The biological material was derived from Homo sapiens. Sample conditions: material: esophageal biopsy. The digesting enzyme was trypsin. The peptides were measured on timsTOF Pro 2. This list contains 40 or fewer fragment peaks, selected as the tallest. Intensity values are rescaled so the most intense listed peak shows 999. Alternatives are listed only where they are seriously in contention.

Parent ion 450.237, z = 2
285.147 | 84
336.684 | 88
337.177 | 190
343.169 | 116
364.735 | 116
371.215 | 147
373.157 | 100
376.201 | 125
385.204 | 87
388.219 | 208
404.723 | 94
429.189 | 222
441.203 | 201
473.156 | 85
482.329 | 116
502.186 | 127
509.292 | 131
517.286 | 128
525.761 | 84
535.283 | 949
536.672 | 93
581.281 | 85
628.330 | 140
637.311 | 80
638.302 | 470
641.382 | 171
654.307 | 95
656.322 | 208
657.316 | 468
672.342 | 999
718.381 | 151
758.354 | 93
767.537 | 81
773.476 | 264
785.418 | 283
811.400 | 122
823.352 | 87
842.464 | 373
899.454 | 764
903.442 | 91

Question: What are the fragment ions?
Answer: 388.22 y4, 535.28 y5, 672.34 y6, 785.42 y7, 842.46 y8, 656.32 b7, 517.29 y5-H2O, 581.28 b6-H2O, 638.30 b7-H2O, 429.19 internal-HFSG

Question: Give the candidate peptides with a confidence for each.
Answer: GGLHFSGPK - 99%

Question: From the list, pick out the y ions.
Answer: y4, y5, y6, y7 and y8.